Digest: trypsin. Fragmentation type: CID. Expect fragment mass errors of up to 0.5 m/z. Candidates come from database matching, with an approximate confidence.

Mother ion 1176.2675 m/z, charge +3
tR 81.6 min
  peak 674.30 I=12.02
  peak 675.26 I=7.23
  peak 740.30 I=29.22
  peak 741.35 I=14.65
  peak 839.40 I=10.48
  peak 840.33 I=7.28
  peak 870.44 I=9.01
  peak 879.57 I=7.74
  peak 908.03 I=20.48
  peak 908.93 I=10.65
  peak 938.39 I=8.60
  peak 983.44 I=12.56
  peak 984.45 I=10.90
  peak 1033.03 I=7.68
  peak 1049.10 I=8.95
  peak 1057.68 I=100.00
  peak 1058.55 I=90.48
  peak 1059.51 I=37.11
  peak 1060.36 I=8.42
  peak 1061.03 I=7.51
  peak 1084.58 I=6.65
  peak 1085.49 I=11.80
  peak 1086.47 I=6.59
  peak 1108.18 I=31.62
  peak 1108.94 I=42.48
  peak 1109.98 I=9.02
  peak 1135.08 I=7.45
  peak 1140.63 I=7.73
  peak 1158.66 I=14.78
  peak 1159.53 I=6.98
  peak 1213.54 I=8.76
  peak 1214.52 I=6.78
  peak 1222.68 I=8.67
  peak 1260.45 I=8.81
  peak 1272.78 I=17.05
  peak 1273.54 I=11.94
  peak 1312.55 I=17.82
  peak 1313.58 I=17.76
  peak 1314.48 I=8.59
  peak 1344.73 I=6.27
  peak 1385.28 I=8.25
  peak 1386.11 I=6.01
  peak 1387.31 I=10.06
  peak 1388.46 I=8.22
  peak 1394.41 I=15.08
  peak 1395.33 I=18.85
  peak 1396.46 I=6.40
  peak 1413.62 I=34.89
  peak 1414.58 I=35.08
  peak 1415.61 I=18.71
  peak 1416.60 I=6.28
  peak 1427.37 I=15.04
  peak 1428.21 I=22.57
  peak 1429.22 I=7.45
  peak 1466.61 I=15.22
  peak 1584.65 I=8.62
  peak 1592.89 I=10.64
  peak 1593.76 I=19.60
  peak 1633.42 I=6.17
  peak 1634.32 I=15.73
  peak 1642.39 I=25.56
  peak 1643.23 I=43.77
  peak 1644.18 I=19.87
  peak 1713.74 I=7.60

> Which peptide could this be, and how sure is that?
1. KIEMTAPVITEVTPSDGPLC(+57.02)QSSFVVSFYVPK [0.99]

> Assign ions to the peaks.
1057.68 [y19++] | 1643.23 [y30++] | 1414.58 [b13 iso1] | 1413.62 [b13] | 1108.18 [y20++] | 740.30 [y6] | 1642.39 [b30++] | 908.03 [y16++] | 1312.55 [b12] | 1313.58 [b12 iso1] | 1272.78 [y23++] | 1394.41 [b26++] | 1427.37 [y26++] | 741.35 [y6 iso1] | 983.44 [b9] | 674.30 [b6] | 1085.49 [y9] | 1592.89 [b29++] | 839.40 [y7] | 870.44 [b8] | 1213.54 [b11] | 938.39 [y8] | 1385.28 [b26-H2O++] | 879.57 [y15++] | 840.33 [y7 iso1] | 1214.52 [b11 iso1] | 1084.58 [b10] | 1086.47 [y9 iso1] | 1344.73 [b25++] | 1633.42 [b30-H2O++]

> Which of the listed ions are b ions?
b6, b8, b9, b10, b11, b12, b13, b25, b26, b29 and b30.

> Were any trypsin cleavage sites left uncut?
Missed cleavage count: 1; located after K1.